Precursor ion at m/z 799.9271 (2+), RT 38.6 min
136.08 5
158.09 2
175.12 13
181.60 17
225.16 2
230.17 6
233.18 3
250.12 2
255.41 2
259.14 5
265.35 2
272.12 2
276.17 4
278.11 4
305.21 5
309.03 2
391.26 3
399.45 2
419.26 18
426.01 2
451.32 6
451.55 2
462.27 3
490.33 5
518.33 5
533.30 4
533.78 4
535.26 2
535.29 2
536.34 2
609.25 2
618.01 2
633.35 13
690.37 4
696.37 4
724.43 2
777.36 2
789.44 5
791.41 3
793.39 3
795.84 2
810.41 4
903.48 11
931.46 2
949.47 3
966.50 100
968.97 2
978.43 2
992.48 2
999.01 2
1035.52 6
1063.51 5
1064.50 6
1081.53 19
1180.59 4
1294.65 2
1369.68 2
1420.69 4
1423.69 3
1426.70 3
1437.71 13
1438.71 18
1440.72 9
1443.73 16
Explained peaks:
175.12 → y(1) +R
276.17 → y(2) +T
462.27 → y(4) +SV
533.30 → y(5) +A
696.37 → y(6) +Y
810.41 → y(7) +N
966.50 → y(9) +GV
1081.53 → y(10) +N(deam)
1180.59 → y(11) +V
419.26 → b(1) +(tmtpro)-N
518.33 → b(2) +V
633.35 → b(3) +N(deam)
690.37 → b(4) +G
789.44 → b(5) +V
903.48 → b(6) +N
158.09 → y(1)-17
259.14 → y(2)-17
793.39 → y(7)-17
949.47 → y(9)-17
1063.51 → y(10)-18
1064.50 → y(10)-17
391.26 → a(1)
490.33 → a(2)
791.41 → p-17^2
250.12 → internal NY-28
272.12 → internal VN(deam)G
278.11 → internal NY
136.08 → imm Y
305.21 → cleaved tag
Possible sequences:
* (tmtpro)-NVN(deam)GVNYASVTR | 99%
Mods: a TMTpro tag on the N-terminus and deamidation on N3 | Error: +0.7 ppm | Matched intensity: 63% | Backbone bonds with an ion: 10 of 11 | Protein: Cathepsin Z (Ctsz, Q9WUU7) | Neutral mass: 1597.840 Da | Residues the ladder does not order: S9-V10

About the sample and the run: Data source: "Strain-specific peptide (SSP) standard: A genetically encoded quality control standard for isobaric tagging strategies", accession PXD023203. Origin (species): Mus musculus. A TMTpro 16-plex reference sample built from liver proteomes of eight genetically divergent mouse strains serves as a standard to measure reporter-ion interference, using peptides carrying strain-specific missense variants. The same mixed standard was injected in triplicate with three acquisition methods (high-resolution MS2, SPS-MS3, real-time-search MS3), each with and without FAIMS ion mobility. Sample conditions: material: liver; mixed channels: liver from 8 mouse strains (129S1/SvImJ, A/J, C57BL/6J, CAST/EiJ, NOD/ShiLtJ, NZO/HlLtJ, PWK/PhJ, WSB/EiJ). Digested with trypsin. The measurements used Orbitrap Eclipse as the mass spectrometer and HCD for fragmentation.